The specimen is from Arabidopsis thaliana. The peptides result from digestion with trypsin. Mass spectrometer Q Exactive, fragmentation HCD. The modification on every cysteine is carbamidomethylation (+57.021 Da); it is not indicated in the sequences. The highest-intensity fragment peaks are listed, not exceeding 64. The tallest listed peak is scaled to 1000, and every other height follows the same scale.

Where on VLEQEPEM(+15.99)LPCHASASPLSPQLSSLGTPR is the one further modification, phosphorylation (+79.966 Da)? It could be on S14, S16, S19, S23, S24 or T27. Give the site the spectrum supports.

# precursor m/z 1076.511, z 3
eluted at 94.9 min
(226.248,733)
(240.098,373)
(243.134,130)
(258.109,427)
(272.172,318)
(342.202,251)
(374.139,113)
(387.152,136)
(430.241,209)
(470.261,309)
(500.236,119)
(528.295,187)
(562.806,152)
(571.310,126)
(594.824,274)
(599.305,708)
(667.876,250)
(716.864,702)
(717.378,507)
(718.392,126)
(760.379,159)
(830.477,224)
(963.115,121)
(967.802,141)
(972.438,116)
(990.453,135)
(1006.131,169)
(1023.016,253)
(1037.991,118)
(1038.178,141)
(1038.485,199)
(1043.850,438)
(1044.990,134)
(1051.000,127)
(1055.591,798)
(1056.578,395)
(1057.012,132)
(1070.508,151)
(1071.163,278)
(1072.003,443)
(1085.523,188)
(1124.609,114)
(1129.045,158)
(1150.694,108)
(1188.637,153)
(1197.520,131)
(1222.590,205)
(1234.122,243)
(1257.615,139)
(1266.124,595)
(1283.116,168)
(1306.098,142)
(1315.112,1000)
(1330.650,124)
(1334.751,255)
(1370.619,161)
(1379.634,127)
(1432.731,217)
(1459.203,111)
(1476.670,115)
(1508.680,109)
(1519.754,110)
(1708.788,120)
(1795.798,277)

The ion evidence from y13^2+ at 716.864, y13 at 1432.731 and b16 at 1795.798 matches a modified S19 and not a modification on S16. ion(s): y10^2+ at 528.295, y8 at 830.477 and y10 at 1055.591 | fits: S19 | does not fit: S23. The observation of y13^2+ at 716.864, y13 at 1432.731 and b16 at 1795.798 is consistent with S19 and inconsistent with S14. The modification sits at S19, so the peptide is VLEQEPEM(+15.99)LPCHASASPLS(+79.97)PQLSSLGTPR.

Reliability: 99%
Explained peaks:
272.172	y2 +PR
430.241	y4 +GT
830.477	y8
1055.591	y10 +PQ
528.295	y10^2+
1222.590	y11 +S(+79.97)
1432.731	y13 +PL
716.864	y13^2+
1519.754	y14 +S
760.379	y14^2+
1072.003	y20^2+
1315.112	y24^2+
1379.634	y25^2+ +E
342.202	b3 +VLE
470.261	b4 +Q
599.305	b5 +E
972.438	b8 +PEM(+15.99)
1085.523	b9 +L
1795.798	b16
1124.609	y11-H3PO4
562.806	y11-H3PO4^2+
1334.751	y13-H3PO4
667.876	y13-H3PO4^2+
1023.016	y20-H3PO4^2+
1266.124	y24-H3PO4^2+
1283.116	y24-CH4SO^2+
1306.098	y24-H2O^2+
1330.650	y25-H3PO4^2+
1370.619	y25-H2O^2+
1459.203	y27-H3PO4^2+
1037.991	b19-H3PO4^2+
571.310	a5
1043.850	prec-H3PO4^3+
1070.508	prec-H2O^3+
240.098	internal EQ-H2O
243.134	internal LE
258.109	internal EQ
374.139	internal PEM(+15.99)
387.152	internal EQE
500.236	internal LEQE
1038.485	b19-H3PO4^2+ 13C